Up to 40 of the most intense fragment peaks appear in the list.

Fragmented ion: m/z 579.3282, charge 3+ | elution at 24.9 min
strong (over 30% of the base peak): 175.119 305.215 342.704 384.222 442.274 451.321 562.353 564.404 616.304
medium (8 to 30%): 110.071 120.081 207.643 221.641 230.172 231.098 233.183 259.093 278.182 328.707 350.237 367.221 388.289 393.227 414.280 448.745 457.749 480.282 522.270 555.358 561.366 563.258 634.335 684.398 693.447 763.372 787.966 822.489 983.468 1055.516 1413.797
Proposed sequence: [TMTpro]-HLETEEELK[TMTpro]
ID confidence: high, 99%
Close rivals: n/a
Calculated monoisotopic mass: 1734.9649 Da | Precursor error: -1.2 ppm | Protein: Centromere-associated protein E (CENPE, Q02224) | Protein positions: 1472-1480 | Taxon: Homo sapiens | Observed mass: 1734.963 Da
Fragment annotation: Imm-H = 110.071; b1(2+) = 221.641; internal ET = 231.098; internal EE = 259.093; b2(2+) = 278.182; whole tag = 305.215; b3(2+) = 342.704; b4-H2O(2+) = 384.222; b4(2+) = 393.227; a1 = 414.280; b1 = 442.274; b5-H2O(2+) = 448.745; y1 = 451.321; b5(2+) = 457.749; b6(2+) = 522.270; b2 = 555.358; y2 = 564.404; b3 = 684.398; y3 = 693.447; y4 = 822.489

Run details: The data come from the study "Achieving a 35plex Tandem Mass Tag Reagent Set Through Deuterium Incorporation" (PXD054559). The material is from Homo sapiens. Digestion was done with trypsin. The method of fragmentation was HCD.